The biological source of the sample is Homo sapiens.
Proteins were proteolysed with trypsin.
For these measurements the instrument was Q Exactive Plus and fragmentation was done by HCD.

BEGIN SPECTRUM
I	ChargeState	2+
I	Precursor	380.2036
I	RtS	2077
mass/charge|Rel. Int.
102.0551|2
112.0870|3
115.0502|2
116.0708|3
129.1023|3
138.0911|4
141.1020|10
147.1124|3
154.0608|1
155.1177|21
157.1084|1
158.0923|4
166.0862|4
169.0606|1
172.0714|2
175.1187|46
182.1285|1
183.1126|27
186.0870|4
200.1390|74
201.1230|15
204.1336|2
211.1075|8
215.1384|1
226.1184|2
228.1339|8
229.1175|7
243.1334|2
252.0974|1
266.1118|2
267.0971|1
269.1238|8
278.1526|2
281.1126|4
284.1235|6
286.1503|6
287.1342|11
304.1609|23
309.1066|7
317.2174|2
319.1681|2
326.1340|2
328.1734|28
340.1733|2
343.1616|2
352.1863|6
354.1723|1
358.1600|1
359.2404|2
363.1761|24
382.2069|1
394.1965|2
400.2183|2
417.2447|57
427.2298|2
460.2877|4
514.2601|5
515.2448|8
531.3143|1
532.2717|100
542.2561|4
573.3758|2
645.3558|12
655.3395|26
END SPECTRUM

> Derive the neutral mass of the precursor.
Result 758.393 Da; calc: (m/z − 1.00728) × 2.

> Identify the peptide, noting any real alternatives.
NLDVGNK
Estimated confidence: probable, 90%

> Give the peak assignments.
y1-18 129.1023; y1 147.1124; internal GN 172.0714; a2 200.1390; internal LD-28 201.1230; b2-17 211.1075; b2 228.1339; internal LD 229.1175; b3-17 326.1340; b3 343.1616; y4-17 400.2183; y4 417.2447; y5-18 514.2601; y5-17 515.2448; y5 532.2717; y6 645.3558

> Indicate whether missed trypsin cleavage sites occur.
No missed sites.

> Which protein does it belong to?
Extracellular sulfatase Sulf-1 (SULF1, Q8IWU6), residues 847 to 853.